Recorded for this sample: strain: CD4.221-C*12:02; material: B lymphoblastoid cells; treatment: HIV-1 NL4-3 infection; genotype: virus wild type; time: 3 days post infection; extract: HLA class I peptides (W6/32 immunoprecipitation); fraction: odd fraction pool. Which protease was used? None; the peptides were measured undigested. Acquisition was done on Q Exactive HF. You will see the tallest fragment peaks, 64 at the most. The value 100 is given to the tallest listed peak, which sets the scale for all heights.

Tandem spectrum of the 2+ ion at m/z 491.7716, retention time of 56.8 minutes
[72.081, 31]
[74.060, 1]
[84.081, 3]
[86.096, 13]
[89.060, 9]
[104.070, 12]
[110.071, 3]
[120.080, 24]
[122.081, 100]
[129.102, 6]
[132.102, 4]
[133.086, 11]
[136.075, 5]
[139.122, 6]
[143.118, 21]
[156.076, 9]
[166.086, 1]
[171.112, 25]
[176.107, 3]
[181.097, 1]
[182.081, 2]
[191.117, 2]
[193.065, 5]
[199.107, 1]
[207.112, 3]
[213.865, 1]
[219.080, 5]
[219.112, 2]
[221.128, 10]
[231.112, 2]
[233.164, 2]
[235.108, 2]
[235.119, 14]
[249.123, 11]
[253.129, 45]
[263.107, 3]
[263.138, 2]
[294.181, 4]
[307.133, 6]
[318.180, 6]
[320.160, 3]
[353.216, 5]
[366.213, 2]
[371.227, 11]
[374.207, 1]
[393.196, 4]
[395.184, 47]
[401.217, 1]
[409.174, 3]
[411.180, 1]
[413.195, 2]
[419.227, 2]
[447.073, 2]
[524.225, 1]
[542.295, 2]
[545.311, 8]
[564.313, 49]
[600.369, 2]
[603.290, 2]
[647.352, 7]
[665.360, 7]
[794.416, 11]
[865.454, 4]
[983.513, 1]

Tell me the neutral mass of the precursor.
(m/z − 1.00728) × 2 = 981.529 Da.

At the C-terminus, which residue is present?
Histidine (H).

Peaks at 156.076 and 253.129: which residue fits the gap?
The residue mass of proline (P) is 97.053, which matches the gap of 97.053.

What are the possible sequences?
VAFTPTIPH (prob. 99%)

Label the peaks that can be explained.
72.081 is imm. V; 74.060 is imm. T; 86.096 is imm. L/I; 110.071 is imm. H; 120.080 is imm. F; 143.118 is a2+; 156.076 is y1+; 171.112 is b2+; 181.097 is int. TP-H2O; 191.117 is int. AF-CO; 199.107 is int. TP; 219.112 is int. AF; 221.128 is int. FT-CO; 231.112 is int. FT-H2O; 235.119 is y2-H2O+; 249.123 is int. FT; 253.129 is y2+; 318.180 is b3+; 320.160 is int. AFT; 366.213 is y3+; 401.217 is b4-H2O+; 419.227 is b4+; 564.313 is y5+; 647.352 is y6-H2O+; 665.360 is y6+; 794.416 is y7-H2O+; 865.454 is y8-H2O+

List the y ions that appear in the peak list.
y1, y2, y3, y5 and y6.

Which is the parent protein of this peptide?
Cytosolic iron-sulfur assembly component 2B (CIAO2B, Q9Y3D0, Homo sapiens), residues 84 to 92.

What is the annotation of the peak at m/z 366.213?
The ion y3+ accounts for m/z 366.213: the last 3 residues (IPH), charge 1+.